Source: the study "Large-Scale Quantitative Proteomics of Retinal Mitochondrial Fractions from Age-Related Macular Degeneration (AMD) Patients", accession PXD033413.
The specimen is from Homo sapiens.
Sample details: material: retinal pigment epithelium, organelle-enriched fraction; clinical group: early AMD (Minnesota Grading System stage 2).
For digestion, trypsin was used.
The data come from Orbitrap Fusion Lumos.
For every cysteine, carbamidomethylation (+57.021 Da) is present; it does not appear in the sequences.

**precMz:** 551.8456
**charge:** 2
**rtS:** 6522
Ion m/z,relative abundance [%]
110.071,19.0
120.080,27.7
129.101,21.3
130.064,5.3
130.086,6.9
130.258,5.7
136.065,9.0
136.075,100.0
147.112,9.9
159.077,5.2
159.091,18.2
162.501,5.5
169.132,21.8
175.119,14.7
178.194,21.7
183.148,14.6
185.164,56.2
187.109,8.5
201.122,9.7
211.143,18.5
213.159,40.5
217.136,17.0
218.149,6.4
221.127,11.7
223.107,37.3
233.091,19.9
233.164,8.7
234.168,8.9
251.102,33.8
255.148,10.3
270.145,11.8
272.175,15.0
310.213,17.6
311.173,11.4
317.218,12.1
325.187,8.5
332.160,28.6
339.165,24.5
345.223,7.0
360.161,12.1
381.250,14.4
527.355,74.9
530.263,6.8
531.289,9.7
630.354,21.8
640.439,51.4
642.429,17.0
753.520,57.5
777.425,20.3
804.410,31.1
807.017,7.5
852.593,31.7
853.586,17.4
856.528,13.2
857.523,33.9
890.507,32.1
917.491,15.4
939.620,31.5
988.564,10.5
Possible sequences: {"YSVLLPLVAK": 0.99}
Elemental formula: C54H91N11O13
Calculated monoisotopic mass: 1101.6798 Da
Error: -2.8 ppm
Matched intensity: 49%
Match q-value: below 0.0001
Peak assignments: 136.075 [immonium Y], 527.355 [y5], 753.520 [y7], 640.439 [y6], 223.107 [a2], 251.102 [b2], 852.593 [y8], 939.620 [y9], 332.160 [b3-H2O], 129.101 [y1-H2O], 233.091 [b2-H2O], 211.143 [int. LP], 310.213 [int. PLV], 183.148 [int. LP-CO], 381.250 [int. PLVA], 317.218 [y3], 147.112 [y1], 201.122 [y2-NH3], 187.109 [int. SV], 130.086 [y1-NH3], 218.149 [y2]
Likely co-fragmented peptide: LVLFVADGLR/2 at m/z 551.83, with 175.119 [y1], 213.159 [b2], 345.223 [y3], 531.289 [y5], 630.354 [y6], 777.425 [y7], 890.507 [y8]